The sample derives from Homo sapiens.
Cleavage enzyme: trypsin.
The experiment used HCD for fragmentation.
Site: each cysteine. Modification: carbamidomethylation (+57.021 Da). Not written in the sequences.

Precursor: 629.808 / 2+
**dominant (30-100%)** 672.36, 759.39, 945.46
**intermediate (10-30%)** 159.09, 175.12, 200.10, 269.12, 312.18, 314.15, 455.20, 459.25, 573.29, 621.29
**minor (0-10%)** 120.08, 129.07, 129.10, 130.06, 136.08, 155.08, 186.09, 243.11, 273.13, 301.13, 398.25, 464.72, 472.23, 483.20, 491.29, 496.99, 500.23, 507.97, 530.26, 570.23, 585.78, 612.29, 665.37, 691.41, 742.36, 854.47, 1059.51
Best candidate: AGANWSVNFHR
Match confidence: 0.99
PTMs: none; Molecular formula: C56H79N19O15; Bonds covered: 9 of 10; From protein: Fizzy-related protein homolog (FZR1, Q9UM11); Location: 53-63; Neutral mass: 1257.601 Da
Matched peaks:
mz,ion
759.39,y6
945.46,y7
672.36,y5
573.29,y4
175.12,y1
621.29,prec-NH3 2+
159.09,imm(W)
459.25,y3
314.15,b4
312.18,y2
200.10,b3
129.07,b2
273.13,int(NW-CO)
483.20,b5-NH3
472.23,a5
186.09,int(AN)
243.11,int(GAN)
530.26,y8 2+
464.72,y7-NH3 2+
585.78,y10-NH3 2+
500.23,b5
120.08,imm(F)
301.13,int(NW)
1059.51,y8
570.23,b6-NH3
742.36,y6-NH3